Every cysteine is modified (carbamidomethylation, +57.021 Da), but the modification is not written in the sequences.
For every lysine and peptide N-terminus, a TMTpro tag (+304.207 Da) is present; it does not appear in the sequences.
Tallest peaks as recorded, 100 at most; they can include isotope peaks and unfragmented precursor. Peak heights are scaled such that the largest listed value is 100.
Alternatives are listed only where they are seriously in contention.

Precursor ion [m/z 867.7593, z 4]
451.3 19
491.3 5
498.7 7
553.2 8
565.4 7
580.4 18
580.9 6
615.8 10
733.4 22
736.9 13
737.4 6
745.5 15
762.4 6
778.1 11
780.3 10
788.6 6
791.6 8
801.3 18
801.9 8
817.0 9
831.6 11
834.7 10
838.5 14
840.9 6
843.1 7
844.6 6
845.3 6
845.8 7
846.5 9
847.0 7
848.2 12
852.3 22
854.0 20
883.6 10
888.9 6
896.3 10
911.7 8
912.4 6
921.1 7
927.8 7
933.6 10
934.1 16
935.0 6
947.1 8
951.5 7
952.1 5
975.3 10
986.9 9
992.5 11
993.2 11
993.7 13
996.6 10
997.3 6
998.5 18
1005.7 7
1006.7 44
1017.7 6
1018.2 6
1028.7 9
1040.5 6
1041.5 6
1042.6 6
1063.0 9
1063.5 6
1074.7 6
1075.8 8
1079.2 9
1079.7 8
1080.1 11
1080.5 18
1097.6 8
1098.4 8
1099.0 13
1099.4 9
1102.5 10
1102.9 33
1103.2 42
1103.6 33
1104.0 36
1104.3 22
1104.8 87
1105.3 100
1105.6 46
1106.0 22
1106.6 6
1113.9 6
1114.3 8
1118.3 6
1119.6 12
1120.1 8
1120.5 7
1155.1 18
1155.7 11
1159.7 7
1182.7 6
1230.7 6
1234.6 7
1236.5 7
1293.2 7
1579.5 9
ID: ADLEMQIESLKEELAYLKK
Probability: 99%
Next best: none found
Modified residues: only the fixed ones | Share of listed intensity explained: 21% | Cleavages seen: 13 of 18 | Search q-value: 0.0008 | Residues the ladder does not order: A1-D2, L3-E4, M5-Q6, I7-E8, S9-L10
Labelled peaks: 1006.7 b18^3+, 733.4 b4, 451.3 y1, 998.5 b12^2+, 1155.1 b15^2+, 580.4 y4^2+, 934.1 b11^2+, 745.5 y11^3+, 736.9 y7^2+, 1119.6 b14^2+, 992.5 b6, 615.8 y5^2+, 883.6 y2, 996.6 y3, 1063.0 b13^2+, 1234.6 b8, 1293.2 b17^2+, 1159.7 y4, 1017.7 y9^2+, 1230.7 y5, 491.3 b2

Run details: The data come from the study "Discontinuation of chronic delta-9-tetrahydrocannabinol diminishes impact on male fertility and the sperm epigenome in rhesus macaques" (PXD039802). Organism(s): Macaca mulatta. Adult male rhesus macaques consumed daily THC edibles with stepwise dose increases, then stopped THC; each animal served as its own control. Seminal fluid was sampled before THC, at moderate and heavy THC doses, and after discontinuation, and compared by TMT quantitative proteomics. Protein cleavage by trypsin. The instrument in this experiment was Orbitrap Fusion. MS2 resolution: low (0.5 m/z tolerance).